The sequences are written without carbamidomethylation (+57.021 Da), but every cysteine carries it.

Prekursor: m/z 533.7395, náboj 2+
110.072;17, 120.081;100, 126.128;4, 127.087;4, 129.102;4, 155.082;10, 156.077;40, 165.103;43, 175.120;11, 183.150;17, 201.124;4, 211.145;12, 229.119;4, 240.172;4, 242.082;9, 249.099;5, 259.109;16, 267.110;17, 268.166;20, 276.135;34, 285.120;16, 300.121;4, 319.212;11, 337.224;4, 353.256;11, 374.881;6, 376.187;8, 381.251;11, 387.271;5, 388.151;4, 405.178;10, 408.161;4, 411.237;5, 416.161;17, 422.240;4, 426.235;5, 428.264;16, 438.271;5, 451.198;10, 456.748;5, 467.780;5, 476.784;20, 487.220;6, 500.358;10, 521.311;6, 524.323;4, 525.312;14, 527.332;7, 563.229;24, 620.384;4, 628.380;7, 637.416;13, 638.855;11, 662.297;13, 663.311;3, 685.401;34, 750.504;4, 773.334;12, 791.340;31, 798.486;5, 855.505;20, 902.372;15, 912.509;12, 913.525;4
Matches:
- FQEVFMEH, 99%
Mods: none; Chemical formula: C49H67N11O14S; Mass error: +5.1 ppm; Bonds covered: 6 of 7; Source protein: Macrophage scavenger receptor types I and II (MSR1, P21757); Position in protein: 110-117; Order taken from the database: F1-Q2
Annotation: imm H 110.07 | imm F 120.08 | y1 156.08 | internal-EV-CO 201.12 | internal-EV 229.12 | b2-NH3 259.11 | y2-H2O 267.11 | b2 276.14 | y2 285.12 | internal-EVF 376.19 | b3-NH3 388.15 | b3 405.18 | internal-FME 408.16 | y3 416.16 | y7-H2O++ 451.20 | b4-NH3 487.22 | y4 563.23 | y5 662.30 | y6-H2O 773.33 | y6 791.34 | y7-NH3 902.37

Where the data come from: Species sampled: Homo sapiens. MS/MS fragmentation: HCD.